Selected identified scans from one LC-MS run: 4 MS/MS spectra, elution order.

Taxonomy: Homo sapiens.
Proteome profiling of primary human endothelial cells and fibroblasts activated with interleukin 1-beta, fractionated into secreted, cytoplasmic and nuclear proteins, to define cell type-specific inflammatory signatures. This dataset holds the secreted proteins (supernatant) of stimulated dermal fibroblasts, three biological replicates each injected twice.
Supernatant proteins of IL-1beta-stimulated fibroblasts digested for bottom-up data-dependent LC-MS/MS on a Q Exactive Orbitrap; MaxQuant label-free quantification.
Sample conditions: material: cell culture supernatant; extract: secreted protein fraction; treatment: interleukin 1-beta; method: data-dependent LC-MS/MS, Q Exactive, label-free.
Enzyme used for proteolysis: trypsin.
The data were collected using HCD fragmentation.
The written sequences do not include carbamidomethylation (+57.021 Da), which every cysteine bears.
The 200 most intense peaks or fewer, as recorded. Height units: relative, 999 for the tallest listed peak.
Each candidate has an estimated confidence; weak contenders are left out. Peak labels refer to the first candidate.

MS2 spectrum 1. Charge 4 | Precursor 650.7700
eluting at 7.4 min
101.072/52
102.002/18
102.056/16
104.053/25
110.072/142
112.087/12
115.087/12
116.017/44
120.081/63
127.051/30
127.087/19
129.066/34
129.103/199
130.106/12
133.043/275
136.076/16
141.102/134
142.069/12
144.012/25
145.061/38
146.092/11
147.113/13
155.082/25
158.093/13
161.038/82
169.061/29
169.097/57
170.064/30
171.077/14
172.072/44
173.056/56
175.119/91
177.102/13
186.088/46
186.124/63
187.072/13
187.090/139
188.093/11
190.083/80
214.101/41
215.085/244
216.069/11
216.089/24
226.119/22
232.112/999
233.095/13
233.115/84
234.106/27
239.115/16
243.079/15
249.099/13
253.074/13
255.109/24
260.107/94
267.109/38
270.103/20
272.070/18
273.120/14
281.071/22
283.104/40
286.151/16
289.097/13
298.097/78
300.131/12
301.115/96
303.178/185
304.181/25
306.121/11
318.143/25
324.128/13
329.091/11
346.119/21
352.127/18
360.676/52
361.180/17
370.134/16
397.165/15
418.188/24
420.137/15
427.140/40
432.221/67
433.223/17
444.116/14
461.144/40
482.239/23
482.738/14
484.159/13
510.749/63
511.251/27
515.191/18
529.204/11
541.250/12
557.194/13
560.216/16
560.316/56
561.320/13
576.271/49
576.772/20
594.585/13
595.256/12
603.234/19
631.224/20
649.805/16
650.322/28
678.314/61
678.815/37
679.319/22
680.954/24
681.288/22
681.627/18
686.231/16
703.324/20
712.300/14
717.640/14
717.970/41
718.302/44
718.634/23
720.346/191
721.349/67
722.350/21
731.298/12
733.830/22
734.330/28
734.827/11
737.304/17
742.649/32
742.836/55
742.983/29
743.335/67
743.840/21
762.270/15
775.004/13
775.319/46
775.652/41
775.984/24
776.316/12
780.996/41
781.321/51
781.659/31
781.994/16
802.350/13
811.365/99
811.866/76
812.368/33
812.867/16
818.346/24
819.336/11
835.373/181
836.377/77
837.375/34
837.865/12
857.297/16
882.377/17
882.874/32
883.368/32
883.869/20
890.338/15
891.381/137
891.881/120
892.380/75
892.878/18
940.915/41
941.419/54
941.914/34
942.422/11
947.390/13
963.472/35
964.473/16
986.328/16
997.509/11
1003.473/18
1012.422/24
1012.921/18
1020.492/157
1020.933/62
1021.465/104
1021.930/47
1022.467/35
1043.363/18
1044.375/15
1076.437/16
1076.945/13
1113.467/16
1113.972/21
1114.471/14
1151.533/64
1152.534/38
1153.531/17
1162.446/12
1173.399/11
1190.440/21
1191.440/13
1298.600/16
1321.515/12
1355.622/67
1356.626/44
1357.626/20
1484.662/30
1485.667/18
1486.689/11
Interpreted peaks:
immonium Q: 101.072
immonium E: 102.056
immonium M: 104.053
immonium H: 110.072
immonium R-NH3: 112.087
immonium F: 120.081
a1: 133.043
int(N[+0.9840]G-CO): 145.061
y1-NH3: 158.093
int(EG-H2O): 169.061
int(N[+0.9840]G): 173.056
y1: 175.119
int(GQ): 186.088
int(GK): 186.124
int(EG): 187.072
a2: 232.112
a2 iso1: 233.115
int(HE-CO): 239.115
int(HE-H2O): 249.099
b2: 260.107
int(HE): 267.109
int(CH-CO): 270.103
y2-NH3: 286.151
int(QC): 289.097
int(CH): 298.097
int(N[+0.9840]GQ): 301.115
y2: 303.178
y2 iso1: 304.181
int(HEG-H2O): 306.121
int(HEG): 324.128
int(GQC): 346.119
y5++: 360.676
y5++ iso1: 361.180
int(VCH): 397.165
y6++: 418.188
int(CVC): 420.137
int(CHE): 427.140
y3: 432.221
y3 iso1: 433.223
int(N[+0.9840]GQC): 461.144
y7++: 482.239
y7++ iso1: 482.738
int(CHEG): 484.159
y8++: 510.749
y8++ iso1: 511.251
y13+++: 541.250
int(CVCH): 557.194
b5: 560.216
y4: 560.316
y4 iso1: 561.320
y9++: 576.271
y9++ iso1: 576.772
y14+++: 594.585
y11++: 678.314
y11++ iso1: 678.815
y11++ iso2: 679.319
y16+++: 680.954
y16+++ iso1: 681.288
y16+++ iso2: 681.627
y5-NH3: 703.324
y5: 720.346
y5 iso1: 721.349
y5 iso2: 722.350
y12-H2O++: 733.830
y12-H2O++ iso1: 734.330
y12-H2O++ iso2: 734.827
y18+++: 742.649
y12++: 742.836
y18+++ iso1: 742.983
y12++ iso1: 743.335
y12++ iso2: 743.840
y19+++: 780.996
y13++: 811.365
y13++ iso1: 811.866
y13++ iso2: 812.368
y13++ iso3: 812.867
y6-NH3: 818.346
y6: 835.373
y6 iso1: 836.377
y6 iso2: 837.375
y14-H2O++: 882.377
y14-NH3++: 882.874
y14-NH3++ iso1: 883.368
y14-NH3++ iso2: 883.869
y14++: 891.381
y14++ iso1: 891.881
y14++ iso2: 892.380
y14++ iso3: 892.878
y15++: 940.915
y15++ iso1: 941.419
y15++ iso2: 941.914
y15++ iso3: 942.422
y7: 963.472
y7 iso1: 964.473
y8-NH3: 1003.473
y16-NH3++: 1012.422
y16-NH3++ iso1: 1012.921
y8: 1020.492
y16++: 1020.933
y17-NH3++: 1076.437
y17-NH3++ iso1: 1076.945
y18++: 1113.467
y18++ iso1: 1113.972
y18++ iso2: 1114.471
y9: 1151.533
y9 iso1: 1152.534
y9 iso2: 1153.531
y10: 1298.600
y11: 1355.622
y11 iso1: 1356.626
y11 iso2: 1357.626
y12: 1484.662
y12 iso1: 1485.667
Likeliest peptide: CVN[+0.9840]GQCVCHEGFMGKDCKEQR
ID confidence: fairly confident
Also possible: CVNGQ[+0.9840]CVCHEGFMGKDCKEQR (doubtful)
These differ only in where the modification sits.
Chemical formula: C102H162N34O36S5 | Bonds covered: 18 of 20

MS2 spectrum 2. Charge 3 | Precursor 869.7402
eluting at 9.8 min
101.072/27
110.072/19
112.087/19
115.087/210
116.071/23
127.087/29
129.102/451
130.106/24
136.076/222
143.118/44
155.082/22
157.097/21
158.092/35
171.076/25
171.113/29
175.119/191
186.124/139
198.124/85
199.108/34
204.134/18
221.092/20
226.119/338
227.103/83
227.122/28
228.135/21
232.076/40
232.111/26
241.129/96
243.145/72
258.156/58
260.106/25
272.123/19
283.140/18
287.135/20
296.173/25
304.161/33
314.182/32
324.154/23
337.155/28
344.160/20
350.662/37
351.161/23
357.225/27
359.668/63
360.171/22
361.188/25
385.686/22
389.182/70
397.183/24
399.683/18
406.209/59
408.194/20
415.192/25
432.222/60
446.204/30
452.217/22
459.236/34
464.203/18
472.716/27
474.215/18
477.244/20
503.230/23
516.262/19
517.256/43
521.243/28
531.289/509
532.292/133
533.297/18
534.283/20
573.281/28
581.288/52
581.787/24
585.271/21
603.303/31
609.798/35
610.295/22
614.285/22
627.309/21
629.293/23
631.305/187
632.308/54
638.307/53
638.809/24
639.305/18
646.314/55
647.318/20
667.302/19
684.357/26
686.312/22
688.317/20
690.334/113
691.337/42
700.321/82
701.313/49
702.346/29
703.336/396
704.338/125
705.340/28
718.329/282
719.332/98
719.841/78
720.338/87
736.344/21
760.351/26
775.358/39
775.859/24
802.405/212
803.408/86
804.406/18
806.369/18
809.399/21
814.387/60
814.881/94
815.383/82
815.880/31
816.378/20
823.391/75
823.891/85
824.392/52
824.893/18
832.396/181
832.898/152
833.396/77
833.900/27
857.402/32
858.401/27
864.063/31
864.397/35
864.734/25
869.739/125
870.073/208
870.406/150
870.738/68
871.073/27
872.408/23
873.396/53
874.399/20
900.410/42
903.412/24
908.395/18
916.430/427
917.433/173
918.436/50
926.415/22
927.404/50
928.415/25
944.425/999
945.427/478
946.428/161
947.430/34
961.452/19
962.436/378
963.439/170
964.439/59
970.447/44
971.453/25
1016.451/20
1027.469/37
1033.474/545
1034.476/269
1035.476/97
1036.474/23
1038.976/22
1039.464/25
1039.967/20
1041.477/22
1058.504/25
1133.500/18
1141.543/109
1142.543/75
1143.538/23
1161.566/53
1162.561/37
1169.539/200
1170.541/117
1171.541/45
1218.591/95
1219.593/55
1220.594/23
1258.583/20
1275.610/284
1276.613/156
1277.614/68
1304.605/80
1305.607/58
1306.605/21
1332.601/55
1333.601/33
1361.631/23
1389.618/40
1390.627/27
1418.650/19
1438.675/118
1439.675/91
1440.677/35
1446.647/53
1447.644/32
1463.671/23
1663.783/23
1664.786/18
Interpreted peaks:
immonium Q: 101.072
immonium R-NH3: 112.087
int(VG-CO): 129.102
int(VG-CO) iso1: 130.106
immonium Y: 136.076
int(VG): 157.097
y1-NH3: 158.092
y1: 175.119
int(GK): 186.124
int(PQ-CO): 198.124
int(PE-CO): 199.108
int(YG): 221.092
int(PQ): 226.119
int(PE): 227.103
int(PQ) iso1: 227.122
int(VQ): 228.135
int(AC): 232.076
int(VC-CO): 232.111
b2-NH3: 241.129
int(GGK): 243.145
b2: 258.156
int(VC): 260.106
int(VGD): 272.123
y2-NH3: 287.135
y2: 304.161
int(GGKA): 314.182
int(PEP): 324.154
b6-H2O++: 350.662
b6-H2O++ iso1: 351.161
b3: 357.225
b6++: 359.668
int(KAC): 360.171
int(PQY): 389.182
b7-NH3++: 399.683
int(YGGK): 406.209
b7++: 408.194
y3-NH3: 415.192
y3: 432.222
int(PQYG): 446.204
int(PEPQ): 452.217
int(KACV): 459.236
b8-NH3++: 464.203
b8++: 472.716
b4: 517.256
b9++: 521.243
y4: 531.289
y4 iso1: 532.292
y4 iso2: 533.297
y10++: 581.288
y10++ iso1: 581.787
b10++: 585.271
y11++: 609.798
y11++ iso1: 610.295
y5-NH3: 629.293
y12++: 638.307
y12++ iso1: 638.809
y12++ iso2: 639.305
y5: 646.314
y5 iso1: 647.318
y6-NH3: 686.312
a6: 690.334
a6 iso1: 691.337
b6-H2O: 700.321
y6: 703.336
y6 iso1: 704.338
y6 iso2: 705.340
b6: 718.329
b6 iso1: 719.332
b6 iso2: 720.338
y14-NH3++: 775.358
y14-NH3++ iso1: 775.859
y7: 802.405
y7 iso1: 803.408
y7 iso2: 804.406
b15-H2O++: 814.387
b15-NH3++: 814.881
b15-NH3++ iso1: 815.383
b15-NH3++ iso2: 815.880
b15-NH3++ iso3: 816.378
b15++: 823.391
y15-NH3++: 823.891
y15-NH3++ iso1: 824.392
y15-NH3++ iso2: 824.893
y15++: 832.396
y15++ iso1: 832.898
y15++ iso2: 833.396
y15++ iso3: 833.900
parent-NH3+++: 864.063
parent-NH3+++ iso1: 864.397
parent-NH3+++ iso2: 864.734
parent+++: 869.739
parent+++ iso1: 870.073
parent+++ iso2: 870.406
parent+++ iso3: 870.738
b16++: 903.412
a8: 916.430
a8 iso1: 917.433
a8 iso2: 918.436
b8-H2O: 926.415
b8-NH3: 927.404
b8-NH3 iso1: 928.415
b8: 944.425
b8 iso1: 945.427
b8 iso2: 946.428
b8 iso3: 947.430
y8: 962.436
y8 iso1: 963.439
y8 iso2: 964.439
y9-NH3: 1016.451
y9: 1033.474
y9 iso1: 1034.476
y9 iso2: 1035.476
y9 iso3: 1036.474
b9: 1041.477
a10: 1141.543
a10 iso1: 1142.543
a10 iso2: 1143.538
y10: 1161.566
y10 iso1: 1162.561
b10: 1169.539
b10 iso1: 1170.541
b10 iso2: 1171.541
y11: 1218.591
y11 iso1: 1219.593
y11 iso2: 1220.594
y12-NH3: 1258.583
y12: 1275.610
y12 iso1: 1276.613
y12 iso2: 1277.614
a11: 1304.605
a11 iso1: 1305.607
a11 iso2: 1306.605
b11: 1332.601
b11 iso1: 1333.601
a12: 1361.631
b12: 1389.618
b12 iso1: 1390.627
a13: 1418.650
y13: 1438.675
y13 iso1: 1439.675
y13 iso2: 1440.677
b13: 1446.647
b13 iso1: 1447.644
y15: 1663.783
y15 iso1: 1664.786
Likeliest peptide: TRVCNSPEPQYGGKACVGDVQER
ID confidence: confident
Also possible: nothing close
Chemical formula: C106H171N35O38S2 | Bonds covered: 20 of 22

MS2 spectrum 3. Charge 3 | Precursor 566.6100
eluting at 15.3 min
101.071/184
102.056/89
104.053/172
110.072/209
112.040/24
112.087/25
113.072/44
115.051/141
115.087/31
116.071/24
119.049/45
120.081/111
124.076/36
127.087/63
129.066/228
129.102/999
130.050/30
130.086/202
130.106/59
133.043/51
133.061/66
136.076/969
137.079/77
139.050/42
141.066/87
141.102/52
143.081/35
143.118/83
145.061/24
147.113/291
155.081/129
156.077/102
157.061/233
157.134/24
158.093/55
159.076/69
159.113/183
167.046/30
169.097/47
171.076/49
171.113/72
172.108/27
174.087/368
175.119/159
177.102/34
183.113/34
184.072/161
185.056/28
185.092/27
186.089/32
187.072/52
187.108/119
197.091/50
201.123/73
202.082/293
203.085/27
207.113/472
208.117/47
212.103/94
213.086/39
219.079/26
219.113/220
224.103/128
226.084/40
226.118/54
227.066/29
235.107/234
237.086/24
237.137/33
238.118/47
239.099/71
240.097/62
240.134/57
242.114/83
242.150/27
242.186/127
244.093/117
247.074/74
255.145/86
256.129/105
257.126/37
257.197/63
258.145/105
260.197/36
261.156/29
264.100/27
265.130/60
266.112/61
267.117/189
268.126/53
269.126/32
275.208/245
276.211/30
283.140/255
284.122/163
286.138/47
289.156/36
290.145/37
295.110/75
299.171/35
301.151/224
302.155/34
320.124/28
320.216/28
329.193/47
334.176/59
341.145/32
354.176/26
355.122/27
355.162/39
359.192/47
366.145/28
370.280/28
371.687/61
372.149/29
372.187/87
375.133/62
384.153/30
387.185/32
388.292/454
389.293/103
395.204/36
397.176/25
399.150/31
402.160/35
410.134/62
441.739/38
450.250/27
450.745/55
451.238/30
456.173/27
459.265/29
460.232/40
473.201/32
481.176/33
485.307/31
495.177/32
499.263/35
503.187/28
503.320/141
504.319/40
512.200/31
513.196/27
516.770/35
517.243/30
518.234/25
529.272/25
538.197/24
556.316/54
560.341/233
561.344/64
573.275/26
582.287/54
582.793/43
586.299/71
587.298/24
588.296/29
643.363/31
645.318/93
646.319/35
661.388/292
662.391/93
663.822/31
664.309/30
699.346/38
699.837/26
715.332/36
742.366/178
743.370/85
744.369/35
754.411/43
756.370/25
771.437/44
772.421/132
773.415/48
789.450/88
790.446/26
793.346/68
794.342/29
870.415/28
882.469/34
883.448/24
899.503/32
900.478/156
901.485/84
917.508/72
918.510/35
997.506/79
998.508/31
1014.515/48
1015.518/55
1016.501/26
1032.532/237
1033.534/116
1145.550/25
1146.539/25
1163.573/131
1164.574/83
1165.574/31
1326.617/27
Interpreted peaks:
immonium Q: 101.071
immonium M: 104.053
y1-H2O: 129.102
y1-NH3: 130.086
y1-H2O iso1: 130.106
immonium Y: 136.076
immonium Y iso1: 137.079
int(TG-H2O): 141.066
int(VA-CO): 143.118
y1: 147.113
int(TG): 159.076
int(SV-CO): 159.113
int(SV-H2O): 169.097
int(VA): 171.113
a2: 174.087
b2-H2O: 184.072
b2-NH3: 185.056
int(SV): 187.108
b2: 202.082
b2 iso1: 203.085
int(AY-CO): 207.113
int(AY-CO) iso1: 208.117
int(MD-CO): 219.079
int(AY): 235.107
int(SVA-H2O): 240.134
int(LK): 242.186
int(DQ): 244.093
int(MD): 247.074
int(QQ): 257.126
y2-H2O: 257.197
int(SVA): 258.145
int(YM-CO): 267.117
y2: 275.208
y2 iso1: 276.211
b3-H2O: 283.140
b3-NH3: 284.122
int(GN[+0.9840]L): 286.138
int(YM): 295.110
b3: 301.151
b3 iso1: 302.155
int(VAY): 334.176
b4-H2O: 354.176
b4-NH3: 355.162
y3-H2O: 370.280
int(DQQ): 372.149
b4: 372.187
int(MDQ): 375.133
int(TGN[+0.9840]L): 387.185
y3: 388.292
y3 iso1: 389.293
int(QTGN[+0.9840]): 402.160
y8-H2O++: 450.250
y8-NH3++: 450.745
int(DQQT): 473.201
int(AYMD): 481.176
y4-H2O: 485.307
y4: 503.320
y4 iso1: 504.319
y9++: 516.770
b5-H2O: 517.243
int(YMDQ): 538.197
y5: 560.341
y5 iso1: 561.344
y10++: 582.287
y10++ iso1: 582.793
y6: 661.388
y6 iso1: 662.391
y11++: 663.822
y12++: 699.346
y7-H2O: 771.437
y7-NH3: 772.421
y7: 789.450
y7 iso1: 790.446
y8-H2O: 899.503
y8-NH3: 900.478
y8-NH3 iso1: 901.485
y8: 917.508
y8 iso1: 918.510
y9-H2O: 1014.515
y9-H2O iso1: 1015.518
y9: 1032.532
y9 iso1: 1033.534
y10-NH3: 1146.539
y10: 1163.573
y10 iso1: 1164.574
y10 iso2: 1165.574
Likeliest peptide: NSVAYMDQQTGN[+0.9840]LKK
ID confidence: confident
Also possible: nothing close
Chemical formula: C71H116N20O26S | Bonds covered: 13 of 14

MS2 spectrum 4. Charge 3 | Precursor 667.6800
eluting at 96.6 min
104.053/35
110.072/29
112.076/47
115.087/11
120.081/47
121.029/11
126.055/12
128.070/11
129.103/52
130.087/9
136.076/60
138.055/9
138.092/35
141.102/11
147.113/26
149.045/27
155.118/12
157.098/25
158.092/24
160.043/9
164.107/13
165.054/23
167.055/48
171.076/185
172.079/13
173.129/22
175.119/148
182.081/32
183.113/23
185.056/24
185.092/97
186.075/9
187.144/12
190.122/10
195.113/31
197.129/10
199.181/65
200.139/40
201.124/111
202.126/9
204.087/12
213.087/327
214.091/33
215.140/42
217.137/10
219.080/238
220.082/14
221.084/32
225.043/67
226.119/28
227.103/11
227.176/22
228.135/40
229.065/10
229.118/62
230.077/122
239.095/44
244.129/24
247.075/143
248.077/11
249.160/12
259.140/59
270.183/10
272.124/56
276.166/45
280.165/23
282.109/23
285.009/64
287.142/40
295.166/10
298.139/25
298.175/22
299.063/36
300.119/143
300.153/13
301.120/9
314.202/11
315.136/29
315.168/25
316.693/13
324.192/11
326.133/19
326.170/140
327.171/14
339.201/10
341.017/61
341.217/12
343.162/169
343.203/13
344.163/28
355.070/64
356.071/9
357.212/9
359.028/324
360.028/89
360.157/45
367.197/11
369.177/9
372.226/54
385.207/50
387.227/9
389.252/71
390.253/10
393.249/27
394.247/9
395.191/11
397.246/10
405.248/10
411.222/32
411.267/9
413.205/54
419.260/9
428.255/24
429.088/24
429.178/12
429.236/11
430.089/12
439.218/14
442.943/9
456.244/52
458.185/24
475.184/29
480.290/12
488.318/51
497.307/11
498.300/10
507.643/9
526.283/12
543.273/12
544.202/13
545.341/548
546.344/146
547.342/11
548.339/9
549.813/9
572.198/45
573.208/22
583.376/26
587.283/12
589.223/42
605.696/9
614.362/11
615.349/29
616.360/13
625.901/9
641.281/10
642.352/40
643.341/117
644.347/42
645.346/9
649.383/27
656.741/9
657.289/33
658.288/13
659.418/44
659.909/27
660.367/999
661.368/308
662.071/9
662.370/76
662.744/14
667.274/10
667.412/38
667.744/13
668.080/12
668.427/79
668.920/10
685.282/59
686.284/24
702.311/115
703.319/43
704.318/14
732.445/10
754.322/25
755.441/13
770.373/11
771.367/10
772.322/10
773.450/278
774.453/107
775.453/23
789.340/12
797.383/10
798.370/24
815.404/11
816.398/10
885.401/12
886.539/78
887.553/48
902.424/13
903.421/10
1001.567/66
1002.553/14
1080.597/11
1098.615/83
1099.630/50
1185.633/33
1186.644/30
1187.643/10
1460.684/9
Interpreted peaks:
immonium M: 104.053
int(GV-CO): 129.103
int(GV): 157.098
y1-NH3: 158.092
int(LS-CO): 173.129
y1: 175.119
int(LS-H2O): 183.113
int(SP): 185.092
int(LT-CO): 187.144
int(LT-H2O): 197.129
int(LL-CO): 199.181
int(NL-CO): 200.139
int(LS): 201.124
int(LS) iso1: 202.126
int(PD): 213.087
int(PD) iso1: 214.091
int(LT): 215.140
a2: 219.080
a2 iso1: 220.082
int(LL): 227.176
int(NL): 228.135
b2-H2O: 229.065
int(ID): 229.118
int(DN): 230.077
b2: 247.075
b2 iso1: 248.077
y2-NH3: 259.140
int(GVL): 270.183
int(DGV): 272.124
y2: 276.166
int(LSP-H2O): 280.165
int(SPD-H2O): 282.109
int(LSP): 298.175
int(SPD): 300.119
int(SPD) iso1: 301.120
int(PDL): 326.170
int(PDL) iso1: 327.171
int(NLL): 341.217
int(IDN): 343.162
int(IDN) iso1: 344.163
b3: 360.157
y3-NH3: 372.226
int(IDGV): 385.207
y7++: 387.227
y3: 389.252
y3 iso1: 390.253
int(LSPD): 413.205
int(IDNL): 456.244
b4: 475.184
y4: 488.318
y5: 545.341
y5 iso1: 546.344
y5 iso2: 547.342
y10++: 549.813
b5-NH3: 572.198
b5: 589.223
y6-H2O: 642.352
y6-NH3: 643.341
y6-NH3 iso1: 644.347
y6-NH3 iso2: 645.346
y6: 660.367
y6 iso1: 661.368
y6 iso2: 662.370
b6-NH3: 685.282
b6-NH3 iso1: 686.284
b6: 702.311
b6 iso1: 703.319
b6 iso2: 704.318
y7-H2O: 755.441
y7: 773.450
y7 iso1: 774.453
y7 iso2: 775.453
b7-H2O: 797.383
b7-NH3: 798.370
b7: 815.404
b8-NH3: 885.401
y8: 886.539
b8: 902.424
b8 iso1: 903.421
y9: 1001.567
y10-H2O: 1080.597
y10: 1098.615
Likeliest peptide: DMIDNLLSPDLIDGVLTR picked at isotope +1
ID confidence: fairly confident
Also possible: nothing close
Chemical formula: C86H146N22O30S | Bonds covered: 16 of 17